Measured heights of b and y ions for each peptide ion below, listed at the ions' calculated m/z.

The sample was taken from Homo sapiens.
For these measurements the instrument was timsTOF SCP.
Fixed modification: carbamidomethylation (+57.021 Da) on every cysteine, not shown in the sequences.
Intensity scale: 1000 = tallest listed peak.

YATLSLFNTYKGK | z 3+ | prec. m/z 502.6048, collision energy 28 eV
  332.229:531 = y3
  485.771:360 = y8^2+
  495.293:74 = y4
  529.287:240 = y9^2+
  536.271:223 = b5
  585.830:1000 = y10^2+
  596.340:343 = y5
  636.353:320 = y11^2+
  649.356:389 = b6
  671.872:406 = y12^2+
  710.383:206 = y6
  857.452:371 = y7
  1057.568:51 = y9

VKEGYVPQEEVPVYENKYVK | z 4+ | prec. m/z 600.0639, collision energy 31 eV
  357.213:470 = b3
  414.235:550 = b4
  472.248:980 = y7^2+
  537.340:320 = y4
  570.308:580 = y9^2+
  577.298:490 = b5
  651.382:470 = y5
  676.366:1000 = b6
  748.885:290 = y12^2+
  780.425:720 = y6
  809.412:710 = b14^2+
  901.478:350 = b8
  1042.557:230 = y8

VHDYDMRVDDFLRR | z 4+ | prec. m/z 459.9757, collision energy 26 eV
  237.135:220 = b2
  296.190:423 = y4^2+
  331.220:163 = y2
  352.162:185 = b3
  353.703:1000 = y5^2+
  411.217:220 = y6^2+
  460.751:238 = y7^2+
  591.373:101 = y4
  604.322:225 = y9^2+
  623.761:269 = b10^2+
  630.252:150 = b5
  661.835:366 = y10^2+
  706.399:242 = y5
  743.367:278 = y11^2+
  800.880:251 = y12^2+
  821.426:123 = y6